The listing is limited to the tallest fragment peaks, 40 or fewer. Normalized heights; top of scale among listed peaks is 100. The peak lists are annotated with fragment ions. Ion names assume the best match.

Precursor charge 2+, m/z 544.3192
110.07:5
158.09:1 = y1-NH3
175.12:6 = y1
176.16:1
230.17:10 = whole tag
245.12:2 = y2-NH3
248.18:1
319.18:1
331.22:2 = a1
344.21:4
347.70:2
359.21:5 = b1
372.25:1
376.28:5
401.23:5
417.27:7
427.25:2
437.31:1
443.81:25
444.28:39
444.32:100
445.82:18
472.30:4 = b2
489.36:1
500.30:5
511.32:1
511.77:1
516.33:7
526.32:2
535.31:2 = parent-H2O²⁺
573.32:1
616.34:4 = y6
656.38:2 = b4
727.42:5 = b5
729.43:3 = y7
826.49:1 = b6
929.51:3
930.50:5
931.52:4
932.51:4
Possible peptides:
1. [TMT6plex]-ELPSAVSR - 90%
Mods: a TMT 6/10/11-plex tag on the N-terminus | Molecular formula: C44[13C]4H83N12[15N]O15 | Theoretical neutral mass: 1086.6236 Da | Bond coverage: 6 of 7 | Source protein: Dynamin-1-like protein (Dnm1l, O35303) | Protein positions: 536-543 | Observed mass: 1086.624 Da | Order taken from the database: P3-S4

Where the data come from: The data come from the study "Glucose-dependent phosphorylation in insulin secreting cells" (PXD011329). Species of origin: Rattus norvegicus. Conditions of this sample: strain: INS-1E; material: cell lysate; medium: Krebs-Ringer bicarbonate HEPES buffer; multiplexed conditions: high glucose 16.7 mM and low glucose 2.5 mM at 5, 30 and 60 min. Digestion enzyme: trypsin. Which instrument? LTQ Orbitrap Elite.